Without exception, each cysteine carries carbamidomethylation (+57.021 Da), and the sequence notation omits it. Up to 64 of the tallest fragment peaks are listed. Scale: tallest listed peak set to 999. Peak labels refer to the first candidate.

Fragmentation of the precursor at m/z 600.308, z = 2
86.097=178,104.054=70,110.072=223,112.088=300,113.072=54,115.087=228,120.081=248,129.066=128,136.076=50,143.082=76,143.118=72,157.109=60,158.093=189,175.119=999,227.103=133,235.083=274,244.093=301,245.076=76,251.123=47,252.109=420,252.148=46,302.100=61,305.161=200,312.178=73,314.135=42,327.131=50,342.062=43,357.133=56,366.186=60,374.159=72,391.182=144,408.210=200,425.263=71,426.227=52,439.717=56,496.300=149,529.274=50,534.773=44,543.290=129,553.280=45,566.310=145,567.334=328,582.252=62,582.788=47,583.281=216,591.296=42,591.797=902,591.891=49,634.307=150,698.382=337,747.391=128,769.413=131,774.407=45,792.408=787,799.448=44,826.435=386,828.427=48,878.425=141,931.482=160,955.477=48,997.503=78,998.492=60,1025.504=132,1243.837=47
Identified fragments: 175.12 y1 +R, 566.31 y4 +IMF, 792.41 y6 +PE, 543.29 y8^2 +HR, 252.11 b2 +NH, 408.21 b3 +R, 634.31 b5 +PE, 747.39 b6 +I, 878.43 b7 +M, 439.72 b7^2, 1025.50 b8 +F, 157.11 y1-18, 158.09 y1-17, 305.16 y2-17, 774.41 y6-18, 931.48 y7-17, 534.77 y8-17^2, 235.08 b2-17, 391.18 b3-17, 997.50 a8, 591.30 precursor-18^2, 591.80 precursor-17^2, 227.10 internal-PE, 86.10 immonium L/I, 104.05 immonium M, 110.07 immonium H, 112.09 immonium R-17, 120.08 immonium F
Top hit: NHRPEIMFR - almost certain
Elemental formula: C52H82N18O13S
Explained intensity: 64%
Backbone bonds with an ion: 7 of 8
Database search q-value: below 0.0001
Organism: Paracoccus denitrificans
Neutral mass: 1198.601 Da
Residues the ladder does not order: P4-E5

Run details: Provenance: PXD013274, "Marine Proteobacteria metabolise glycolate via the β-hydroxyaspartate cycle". The sample derives from Paracoccus denitrificans PD1222. Recorded for this sample: strain: PD1222; material: cells; time: mid-exponential phase; extract: SDS lysate, tryptic peptides (SP3). The peptides result from digestion with trypsin. The mass spectrometer used for acquisition was Q Exactive.